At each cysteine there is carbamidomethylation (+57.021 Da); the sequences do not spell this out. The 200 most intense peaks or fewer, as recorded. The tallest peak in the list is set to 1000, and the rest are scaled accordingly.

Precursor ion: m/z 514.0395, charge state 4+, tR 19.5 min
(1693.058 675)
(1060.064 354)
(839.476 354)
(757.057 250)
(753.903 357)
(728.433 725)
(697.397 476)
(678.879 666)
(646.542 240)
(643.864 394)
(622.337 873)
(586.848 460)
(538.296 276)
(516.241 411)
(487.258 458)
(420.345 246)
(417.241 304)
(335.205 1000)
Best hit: TEKQPILSGDKQPTLAAAGK
Confidence: very likely, 90%
Alternatives: -
Modified residues: none
Elemental formula: C89H153N25O30
Theoretical neutral mass: 2052.1215 Da
Precursor error: +3.6 ppm
Explained intensity: 49%
Backbone bonds with an ion: 5 of 19
Precursor neutral mass: 2052.129 Da
Explained peaks: {"417.24": "y(5)", "487.26": "b(4)", "622.34": "y(13)^2", "678.88": "y(14)^2", "697.40": "b(6)", "728.43": "y(8)", "753.90": "b(14)-17^2", "839.48": "y(9)-17"}

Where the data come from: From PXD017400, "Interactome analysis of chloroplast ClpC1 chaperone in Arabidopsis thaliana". The origin of the sample is Arabidopsis thaliana. Sample details: material: rosette leaf, StrepTactin affinity eluate. Cleavage enzyme: trypsin. Spectra from Q Exactive.